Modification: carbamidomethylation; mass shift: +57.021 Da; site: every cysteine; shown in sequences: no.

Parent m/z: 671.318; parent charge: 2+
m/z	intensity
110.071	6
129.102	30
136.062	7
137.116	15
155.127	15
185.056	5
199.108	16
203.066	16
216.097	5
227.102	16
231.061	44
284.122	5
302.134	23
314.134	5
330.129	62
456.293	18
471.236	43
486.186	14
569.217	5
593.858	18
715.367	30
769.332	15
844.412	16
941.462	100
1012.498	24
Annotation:
137.12	y1-H2O
155.13	y1
199.11	int(PE-CO)
203.07	a2
227.10	int(PE)
231.06	b2
302.13	a3
314.13	int(PES)
330.13	b3
456.29	y4
471.24	y9^2
715.37	y7
844.41	y8
941.46	y9
1012.50	y10
Call: DDVAPESGDTTVK[Label:13C(6)15N(2)]
Confidence: 0.99
Other possibilities: none found
Intensity explained: 80%
Backbone bonds with an ion: 7 of 12
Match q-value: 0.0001
Source protein: Ribosomal L1 domain-containing protein 1 (RSL1D1, O76021)
Protein positions: 319-331
Organism: Homo sapiens
Stretches of unproven order: S7-D9, T10-V12

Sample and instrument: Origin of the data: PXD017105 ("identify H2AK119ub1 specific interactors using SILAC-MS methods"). The biological material was derived from Homo sapiens. SILAC-labelled 293T nuclear extract; pull-down with biotinylated H2A or H2AK119ub1 mononucleosomes on streptavidin beads; light and heavy eluates combined, in-gel digested; nano-LC-MS/MS on Easy nLC 1000 with Q Exactive. Experimental condition: strain: HEK293T; material: nuclear extract pull-down; extract: mononucleosome pull-down, in-gel digest; bait: H2AK119ub1 mononucleosome and unmodified H2A mononucleosome mixed. Protein digestion was performed with trypsin. Which instrument and fragmentation? Q Exactive and HCD.